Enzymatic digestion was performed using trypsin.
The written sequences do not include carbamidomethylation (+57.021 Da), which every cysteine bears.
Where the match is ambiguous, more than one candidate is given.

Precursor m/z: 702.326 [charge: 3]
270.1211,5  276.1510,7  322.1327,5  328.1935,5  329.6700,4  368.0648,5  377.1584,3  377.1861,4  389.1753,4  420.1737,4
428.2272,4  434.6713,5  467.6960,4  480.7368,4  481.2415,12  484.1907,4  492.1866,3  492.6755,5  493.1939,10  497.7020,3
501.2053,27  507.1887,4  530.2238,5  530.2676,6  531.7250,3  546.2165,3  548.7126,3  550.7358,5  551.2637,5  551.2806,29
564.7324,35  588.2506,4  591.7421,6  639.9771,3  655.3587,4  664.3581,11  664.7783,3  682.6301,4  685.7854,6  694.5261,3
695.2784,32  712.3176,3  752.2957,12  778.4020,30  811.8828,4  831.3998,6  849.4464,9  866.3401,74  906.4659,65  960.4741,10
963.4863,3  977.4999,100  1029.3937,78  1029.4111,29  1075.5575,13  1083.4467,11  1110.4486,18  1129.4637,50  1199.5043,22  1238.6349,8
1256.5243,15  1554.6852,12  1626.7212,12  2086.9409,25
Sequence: RYDMEGNYVAGANIAGFEK - very high
Formula: C92H137N25O30S; Cleavages seen: 11 of 18
Fragment assignments:
- 276.1510: y(2)
- 480.7368: y(10)-NH3++
- 530.2676: y(11)-NH3++
- 551.2806: y(5)
- 564.7324: b(9)++
- 591.7421: b(10)-NH3++
- 664.3581: y(6)
- 695.2784: b(5)
- 752.2957: b(6)
- 778.4020: y(7)
- 849.4464: y(8)
- 866.3401: b(7)
- 906.4659: y(9)
- 960.4741: y(10)-NH3
- 977.4999: y(10)
- 1029.4111: b(8)
- 1110.4486: b(9)-H2O
- 1199.5043: b(10)
- 1256.5243: b(11)
- 1554.6852: b(14)